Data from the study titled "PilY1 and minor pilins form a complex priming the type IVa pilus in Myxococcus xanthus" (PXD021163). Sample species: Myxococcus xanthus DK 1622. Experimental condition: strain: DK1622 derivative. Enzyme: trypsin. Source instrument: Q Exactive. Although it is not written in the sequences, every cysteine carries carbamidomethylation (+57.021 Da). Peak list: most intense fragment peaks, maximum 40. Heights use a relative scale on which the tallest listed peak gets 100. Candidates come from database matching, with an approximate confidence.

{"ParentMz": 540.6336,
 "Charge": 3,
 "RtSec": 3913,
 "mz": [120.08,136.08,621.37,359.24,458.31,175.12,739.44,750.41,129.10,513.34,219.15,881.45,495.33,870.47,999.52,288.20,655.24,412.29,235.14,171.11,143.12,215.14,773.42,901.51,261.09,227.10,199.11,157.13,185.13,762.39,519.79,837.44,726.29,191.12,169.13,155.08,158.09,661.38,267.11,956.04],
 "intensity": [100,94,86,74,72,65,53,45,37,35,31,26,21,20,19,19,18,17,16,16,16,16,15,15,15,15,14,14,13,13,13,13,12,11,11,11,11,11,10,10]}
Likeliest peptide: KGIITPEMEYVALR
Confidence: 99%
Mods: none | Species: Myxococcus xanthus
Explained peaks: 136.08 is Y immonium | 621.37 is y5 | 359.24 is y3 | 458.31 is y4 | 175.12 is y1 | 739.44 is b7 | 750.41 is y6 | 513.34 is b5 | 881.45 is y7 | 495.33 is b5-H2O | 870.47 is b8 | 999.52 is b9 | 288.20 is y2 | 412.29 is b4 | 171.11 is int. GI | 143.12 is int. GI-CO | 215.14 is int. IT | 261.09 is int. EM | 227.10 is int. PE | 199.11 is int. TP | 157.13 is int. AL-CO | 185.13 is int. AL | 158.09 is y1-NH3